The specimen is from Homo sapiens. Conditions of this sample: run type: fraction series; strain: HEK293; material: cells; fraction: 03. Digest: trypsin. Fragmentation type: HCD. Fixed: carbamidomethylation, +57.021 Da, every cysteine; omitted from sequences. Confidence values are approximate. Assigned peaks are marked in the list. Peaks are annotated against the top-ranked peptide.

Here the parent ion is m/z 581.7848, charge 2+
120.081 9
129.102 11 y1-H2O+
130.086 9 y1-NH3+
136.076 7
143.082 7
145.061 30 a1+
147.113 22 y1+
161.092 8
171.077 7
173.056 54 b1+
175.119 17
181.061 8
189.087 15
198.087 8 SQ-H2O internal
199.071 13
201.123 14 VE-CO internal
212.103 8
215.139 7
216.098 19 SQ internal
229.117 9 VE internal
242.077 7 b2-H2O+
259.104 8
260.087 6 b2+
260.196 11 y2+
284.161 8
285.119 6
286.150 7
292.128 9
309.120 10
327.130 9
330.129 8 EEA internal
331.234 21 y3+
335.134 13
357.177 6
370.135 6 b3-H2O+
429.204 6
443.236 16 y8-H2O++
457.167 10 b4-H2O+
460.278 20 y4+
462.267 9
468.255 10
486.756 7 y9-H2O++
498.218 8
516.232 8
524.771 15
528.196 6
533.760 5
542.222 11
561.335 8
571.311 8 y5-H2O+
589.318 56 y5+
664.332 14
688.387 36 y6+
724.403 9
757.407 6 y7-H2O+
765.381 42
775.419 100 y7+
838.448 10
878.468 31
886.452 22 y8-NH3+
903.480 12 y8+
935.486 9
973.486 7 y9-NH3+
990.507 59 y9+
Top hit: (+43.01)-ESQSVEEALK (prob. 0.99)
Mods: carbamylation on the N-terminus
Elemental formula: C47H79N13O21
Theoretical neutral mass: 1161.5513 Da
Cleavages seen: 9 of 9
Neutral mass: 1161.555 Da
Residues the ladder does not order: none